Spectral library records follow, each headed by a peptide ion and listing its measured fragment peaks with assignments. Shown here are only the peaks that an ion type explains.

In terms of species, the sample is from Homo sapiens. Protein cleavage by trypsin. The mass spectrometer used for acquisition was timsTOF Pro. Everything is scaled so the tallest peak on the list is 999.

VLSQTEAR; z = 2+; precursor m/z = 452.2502
(246.159,61) y2
(375.200,26) y3
(459.225,43) y4-NH3
(476.249,142) y4
(586.298,70) y5-H2O
(587.280,72) y5-NH3
(604.307,146) y5
(673.326,60) y6-H2O
(674.320,28) y6-NH3
(691.337,999) y6
(786.409,32) y7-H2O
(804.420,180) y7
Confidence: secure

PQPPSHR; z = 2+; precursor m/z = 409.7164
(297.160,22) y5++
(496.262,115) y4
(576.291,37) y5-NH3
(593.316,999) y5
(703.371,15) y6-H2O
(704.340,45) y6-NH3
(721.374,13) y6
Confidence: probable